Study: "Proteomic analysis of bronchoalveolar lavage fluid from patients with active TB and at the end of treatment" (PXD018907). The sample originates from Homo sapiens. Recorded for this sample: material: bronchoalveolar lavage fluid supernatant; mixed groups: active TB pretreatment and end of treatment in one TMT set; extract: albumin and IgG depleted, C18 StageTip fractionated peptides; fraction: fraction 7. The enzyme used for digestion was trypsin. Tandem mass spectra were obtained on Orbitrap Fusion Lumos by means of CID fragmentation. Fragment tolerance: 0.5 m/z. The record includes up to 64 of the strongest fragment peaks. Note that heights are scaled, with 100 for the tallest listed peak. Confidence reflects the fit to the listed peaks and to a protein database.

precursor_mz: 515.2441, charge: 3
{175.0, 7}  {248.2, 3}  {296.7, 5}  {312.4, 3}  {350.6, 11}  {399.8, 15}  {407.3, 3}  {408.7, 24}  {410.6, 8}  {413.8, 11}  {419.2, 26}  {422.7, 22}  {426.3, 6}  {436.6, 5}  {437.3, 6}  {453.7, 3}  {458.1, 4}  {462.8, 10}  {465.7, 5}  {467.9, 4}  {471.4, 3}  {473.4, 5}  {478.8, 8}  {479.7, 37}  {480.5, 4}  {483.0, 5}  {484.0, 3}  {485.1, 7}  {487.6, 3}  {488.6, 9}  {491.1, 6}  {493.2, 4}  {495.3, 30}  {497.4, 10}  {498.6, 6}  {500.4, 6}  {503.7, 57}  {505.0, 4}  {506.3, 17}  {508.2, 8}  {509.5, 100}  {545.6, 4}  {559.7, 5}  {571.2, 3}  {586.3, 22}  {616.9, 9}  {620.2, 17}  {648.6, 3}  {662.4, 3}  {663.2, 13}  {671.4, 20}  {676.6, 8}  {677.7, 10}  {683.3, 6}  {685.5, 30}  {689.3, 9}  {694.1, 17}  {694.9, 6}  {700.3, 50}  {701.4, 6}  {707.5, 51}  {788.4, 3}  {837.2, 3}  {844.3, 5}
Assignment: (tmt)-GWFSHNC(cam)NHR
Confidence: very high, 99%
Monoisotopic mass: 1542.7102 Da; Mass error: +0.2 ppm; Backbone bonds with an ion: 8 of 9; Species: Homo sapiens; Order not shown by the fragments: G1-W2
Ion assignments: y1 at 175.0; y5^2+ at 350.6; b5-H2O^2+ at 413.8; y6^2+ at 419.2; b5^2+ at 422.7; y3 at 426.3; y7^2+ at 462.8; b2 at 473.4; b6^2+ at 479.7; prec-H2O^3+ at 509.5; y4 at 586.3; b8^2+ at 616.9; b3 or y9-H2O^2+ at 620.2; b9^2+ at 685.5; b4-H2O at 689.3; y5 at 700.3; y5 13C at 701.4; b4 at 707.5; y6 at 837.2; b5 at 844.3